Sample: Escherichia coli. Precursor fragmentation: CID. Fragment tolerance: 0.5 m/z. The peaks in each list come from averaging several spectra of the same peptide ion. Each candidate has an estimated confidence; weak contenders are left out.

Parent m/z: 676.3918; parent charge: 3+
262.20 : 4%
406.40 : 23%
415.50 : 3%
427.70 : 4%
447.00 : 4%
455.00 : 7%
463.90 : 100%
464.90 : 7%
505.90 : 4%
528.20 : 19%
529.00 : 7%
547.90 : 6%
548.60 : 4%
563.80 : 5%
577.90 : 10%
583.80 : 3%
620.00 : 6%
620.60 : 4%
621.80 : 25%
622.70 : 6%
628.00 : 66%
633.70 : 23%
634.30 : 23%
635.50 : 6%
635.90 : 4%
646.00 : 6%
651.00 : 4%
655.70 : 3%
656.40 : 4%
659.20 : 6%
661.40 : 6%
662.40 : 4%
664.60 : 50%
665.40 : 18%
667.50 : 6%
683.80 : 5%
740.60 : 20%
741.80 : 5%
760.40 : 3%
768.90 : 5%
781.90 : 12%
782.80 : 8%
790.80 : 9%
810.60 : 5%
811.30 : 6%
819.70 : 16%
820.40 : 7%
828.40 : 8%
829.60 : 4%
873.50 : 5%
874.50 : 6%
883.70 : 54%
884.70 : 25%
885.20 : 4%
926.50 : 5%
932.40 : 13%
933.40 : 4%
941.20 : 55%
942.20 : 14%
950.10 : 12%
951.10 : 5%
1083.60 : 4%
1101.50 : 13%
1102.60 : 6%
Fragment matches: 262.20 y2, 661.40 y6, 760.40 y7, 873.50 y8, 1101.50 y10, 926.50 b8, 463.90 b8(2+), 528.20 b9(2+), 577.90 b10(2+), 634.30 b11(2+), 740.60 b13(2+), 790.80 b14(2+), 819.70 b15(2+), 883.70 b16(2+), 941.20 b17(2+), 628.00 b17(3+), 781.90 b14-H2O(2+), 406.40 b7(2+) or y11(3+), 932.40 b17-H2O(2+) or b17-NH3(2+), 1102.60 y10 M+1
Call: AAKIRRDDEVIVLTGKDK
Confidence: confident, 99%
Chemical formula: C87H155N27O28; Calculated monoisotopic mass: 2026.1535 Da; Share of listed intensity explained: 56%